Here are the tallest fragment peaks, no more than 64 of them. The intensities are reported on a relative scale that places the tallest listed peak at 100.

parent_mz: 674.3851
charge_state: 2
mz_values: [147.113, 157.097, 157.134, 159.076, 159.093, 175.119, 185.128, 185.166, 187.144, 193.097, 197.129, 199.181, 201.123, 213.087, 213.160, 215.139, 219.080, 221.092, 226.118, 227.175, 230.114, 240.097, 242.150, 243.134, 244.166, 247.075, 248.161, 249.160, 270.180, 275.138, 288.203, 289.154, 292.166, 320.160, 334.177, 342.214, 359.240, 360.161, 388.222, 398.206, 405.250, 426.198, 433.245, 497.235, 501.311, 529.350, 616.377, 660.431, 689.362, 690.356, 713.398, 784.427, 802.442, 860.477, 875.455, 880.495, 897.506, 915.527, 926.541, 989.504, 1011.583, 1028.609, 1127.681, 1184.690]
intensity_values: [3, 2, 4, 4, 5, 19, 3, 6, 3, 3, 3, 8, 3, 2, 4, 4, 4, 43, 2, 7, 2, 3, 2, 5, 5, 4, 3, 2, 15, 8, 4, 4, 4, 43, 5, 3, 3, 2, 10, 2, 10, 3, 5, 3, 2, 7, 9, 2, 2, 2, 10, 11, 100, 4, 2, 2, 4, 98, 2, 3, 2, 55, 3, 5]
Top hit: YGVLLEGSGLALR
Confidence: firm
Alternative assignments: -
Monoisotopic mass: 1346.7558 Da | Precursor mass error: -0.1 ppm | Share of listed intensity explained: 81% | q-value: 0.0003 | Measured neutral mass: 1346.756 Da
Annotated peaks: 175.119 [y1] | 288.203 [y2] | 359.240 [y3] | 529.350 [y5] | 616.377 [y6] | 802.442 [y8] | 915.527 [y9] | 1028.609 [y10] | 1127.681 [y11] | 1184.690 [y12] | 221.092 [b2] | 320.160 [b3] | 433.245 [b4] | 342.214 [y3-NH3] | 784.427 [y8-H2O] | 1011.583 [y10-NH3] | 193.097 [a2] | 292.166 [a3] | 405.250 [a4] | 157.097 [internal-GV] | 157.134 [internal-LA-CO] | 185.128 [internal-LA] | 185.166 [internal-VL-CO] | 199.181 [internal-LL-CO] | 213.160 [internal-VL] | 215.139 [internal-LE-CO] | 227.175 [internal-LL] | 242.150 [internal-GLA] | 243.134 [internal-LE] | 270.180 [internal-GVL]

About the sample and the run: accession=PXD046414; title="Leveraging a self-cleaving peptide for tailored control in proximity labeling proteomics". Species of origin: Homo sapiens. Experimental condition: material: cells; extract: streptavidin pull-down of biotinylated proteins. Peptides were produced with trypsin as the protease. Instrument = Q Exactive HF. Fragment m/z values are singly charged equivalents where a charge could be assigned, and as recorded otherwise.